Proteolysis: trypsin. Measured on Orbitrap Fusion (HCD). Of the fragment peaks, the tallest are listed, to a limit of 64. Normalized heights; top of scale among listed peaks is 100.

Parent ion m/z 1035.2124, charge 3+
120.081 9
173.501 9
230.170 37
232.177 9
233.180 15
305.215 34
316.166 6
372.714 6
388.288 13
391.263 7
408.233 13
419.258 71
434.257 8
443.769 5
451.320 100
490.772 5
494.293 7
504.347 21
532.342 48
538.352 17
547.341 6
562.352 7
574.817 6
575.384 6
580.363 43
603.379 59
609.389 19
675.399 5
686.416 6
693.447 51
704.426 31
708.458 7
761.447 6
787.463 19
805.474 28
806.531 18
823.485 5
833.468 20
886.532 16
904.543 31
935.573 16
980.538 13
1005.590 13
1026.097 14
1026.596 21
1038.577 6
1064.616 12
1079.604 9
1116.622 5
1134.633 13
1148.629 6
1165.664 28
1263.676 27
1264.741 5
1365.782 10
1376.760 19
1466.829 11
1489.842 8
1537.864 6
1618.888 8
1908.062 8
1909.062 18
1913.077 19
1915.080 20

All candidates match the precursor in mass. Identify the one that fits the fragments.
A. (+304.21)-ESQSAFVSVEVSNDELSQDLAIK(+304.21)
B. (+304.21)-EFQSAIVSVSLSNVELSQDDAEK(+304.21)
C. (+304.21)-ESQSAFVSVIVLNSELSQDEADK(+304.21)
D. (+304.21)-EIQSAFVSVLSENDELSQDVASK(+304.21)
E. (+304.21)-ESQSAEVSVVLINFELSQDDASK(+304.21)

The peptide is (+304.21)-EIQSAFVSVLSENDELSQDVASK(+304.21) (D).

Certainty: almost certain, 99%
Matched peaks: 120.081 is imm(F), 305.215 is tag ion, 434.257 is b1, 451.320 is y1, 538.352 is y2, 547.341 is b2, 609.389 is y3, 675.399 is b3, 708.458 is y4, 805.474 is y5-H2O, 823.485 is y5, 833.468 is b5, 980.538 is b6, 1038.577 is y7, 1079.604 is b7, 1134.633 is y8-NH3, 1148.629 is b8-H2O, 1263.676 is y9-NH3
Probably co-isolated: (+304.21)-NLATTVTEEILEK(+304.21), charge 2, m/z 1035.10; its peaks: 532.342 is b2, 580.363 is y2, 603.379 is b3, 693.447 is y3, 704.426 is b4, 806.531 is y4, 904.543 is b6, 935.573 is y5, 1005.590 is b7, 1064.616 is y6, 1165.664 is y7, 1365.782 is y9, 1376.760 is b10, 1466.829 is y10, 1489.842 is b11, 1537.864 is y11, 1618.888 is b12